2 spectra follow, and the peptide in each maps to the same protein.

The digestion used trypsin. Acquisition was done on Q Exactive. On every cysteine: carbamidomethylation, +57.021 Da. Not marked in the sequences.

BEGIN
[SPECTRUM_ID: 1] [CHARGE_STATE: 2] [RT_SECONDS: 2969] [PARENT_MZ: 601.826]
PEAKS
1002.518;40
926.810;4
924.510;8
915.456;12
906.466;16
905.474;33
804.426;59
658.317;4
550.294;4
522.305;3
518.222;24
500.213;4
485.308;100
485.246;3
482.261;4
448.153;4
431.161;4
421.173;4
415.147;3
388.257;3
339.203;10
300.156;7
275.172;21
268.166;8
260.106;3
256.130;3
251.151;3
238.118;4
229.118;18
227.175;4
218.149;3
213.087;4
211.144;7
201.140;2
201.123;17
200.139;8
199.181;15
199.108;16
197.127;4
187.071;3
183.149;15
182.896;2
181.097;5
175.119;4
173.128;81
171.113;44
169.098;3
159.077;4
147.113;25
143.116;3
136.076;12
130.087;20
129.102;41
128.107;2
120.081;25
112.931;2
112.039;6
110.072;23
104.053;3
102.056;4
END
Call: SLPTGFDPLGAK
Reliability: 0.99
Other contenders: nothing close
Peaks accounted for:
y_1	147.113
y_2	218.149
y_3	275.172
y_4	388.257
y_5	485.308
y_8	804.426
y_9	905.474
y_10	1002.518
b_2	201.123
y_1-H2O	129.102
y_1-NH3	130.087
y_2-H2O	200.139
a_2	173.128
internal LG-CO	143.116
internal TG	159.077
internal LG	171.113
internal PT-H2O	181.097
internal LP-CO	183.149
internal PT	199.108
internal LP	211.144
internal DP	213.087
internal PTG-H2O	238.118
internal PTG	256.130
internal PLG	268.166
internal PLGA	339.203
internal TGFD	421.173
internal PTGFD	518.222
imm F	120.081

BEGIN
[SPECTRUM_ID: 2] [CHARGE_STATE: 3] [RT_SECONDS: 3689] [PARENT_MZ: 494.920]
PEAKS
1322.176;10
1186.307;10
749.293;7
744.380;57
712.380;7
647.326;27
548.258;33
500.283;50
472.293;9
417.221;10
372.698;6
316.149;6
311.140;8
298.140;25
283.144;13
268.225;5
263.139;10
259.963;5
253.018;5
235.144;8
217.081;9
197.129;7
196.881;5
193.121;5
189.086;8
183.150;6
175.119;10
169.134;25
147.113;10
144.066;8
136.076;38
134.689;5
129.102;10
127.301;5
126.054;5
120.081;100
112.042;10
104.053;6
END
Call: DTVYFLPVMNQR
Reliability: 0.99
Other contenders: nothing close
Peaks accounted for:
y_1	175.119
y_3	417.221
y_4	548.258
y_5	647.326
y_6	744.380
y_6^2	372.698
b_2	217.081
b_3	316.149
b_3-H2O	298.140
a_2	189.086
internal PV-CO	169.134
internal PV	197.129
internal VY-CO	235.144
internal VY	263.139
internal YF-CO	283.144
internal YF	311.140
imm M	104.053
imm F	120.081
imm Y	136.076

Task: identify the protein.
Outer membrane protein beta-barrel domain-containing protein (TPE_2783, S5ZXK8, Treponema pedis).

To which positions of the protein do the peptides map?
SLPTGFDPLGAK (108-119), DTVYFLPVMNQR (223-234).

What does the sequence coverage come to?
The coverage comes to 24 of 280 residues, or 9%.